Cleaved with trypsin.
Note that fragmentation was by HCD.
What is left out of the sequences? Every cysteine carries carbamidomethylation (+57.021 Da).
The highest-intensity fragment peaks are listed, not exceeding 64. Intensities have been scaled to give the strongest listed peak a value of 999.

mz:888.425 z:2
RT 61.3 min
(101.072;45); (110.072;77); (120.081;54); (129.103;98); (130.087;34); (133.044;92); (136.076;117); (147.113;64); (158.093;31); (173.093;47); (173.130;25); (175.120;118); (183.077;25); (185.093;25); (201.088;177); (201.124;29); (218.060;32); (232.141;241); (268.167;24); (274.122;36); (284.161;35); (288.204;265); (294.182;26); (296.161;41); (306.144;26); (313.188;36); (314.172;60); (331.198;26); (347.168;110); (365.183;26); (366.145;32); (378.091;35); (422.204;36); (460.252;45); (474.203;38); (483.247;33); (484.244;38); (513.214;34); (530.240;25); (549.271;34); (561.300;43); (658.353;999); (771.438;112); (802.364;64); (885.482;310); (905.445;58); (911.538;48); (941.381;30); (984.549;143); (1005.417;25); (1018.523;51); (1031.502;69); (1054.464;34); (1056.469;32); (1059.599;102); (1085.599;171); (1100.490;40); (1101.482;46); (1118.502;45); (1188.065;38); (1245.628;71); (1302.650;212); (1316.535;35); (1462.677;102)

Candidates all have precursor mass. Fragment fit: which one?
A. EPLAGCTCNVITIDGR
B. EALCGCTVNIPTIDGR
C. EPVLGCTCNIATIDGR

Candidate B: EALCGCTVNIPTIDGR. Ion types: b and y; matched: 5 for A, 18 for B and 5 for C.

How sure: firm, 99%
Assignments:
| m/z | ion |
|---|---|
| 133.044 | imm C(cam) |
| 158.093 | y1-NH3 |
| 173.093 | a2 |
| 173.130 | internal TV-CO |
| 175.120 | y1 |
| 183.077 | b2-H2O |
| 201.088 | b2 |
| 201.124 | internal TV |
| 218.060 | internal CG |
| 232.141 | y2 |
| 274.122 | internal LC |
| 296.161 | b3-H2O |
| 314.172 | b3 |
| 347.168 | y3 |
| 378.091 | internal CGC |
| 460.252 | y4 |
| 474.203 | b4 |
| 484.244 | internal PTIDG |
| 513.214 | b5-H2O |
| 561.300 | y5 |
| 658.353 | y6 |
| 771.438 | y7 |
| 885.482 | y8 |
| 984.549 | y9 |
| 1005.417 | b9 |
| 1085.599 | y10 |
| 1100.490 | b10-H2O |
| 1101.482 | b10-NH3 |
| 1118.502 | b10 |
| 1245.628 | y11 |
| 1302.650 | y12 |
| 1462.677 | y13 |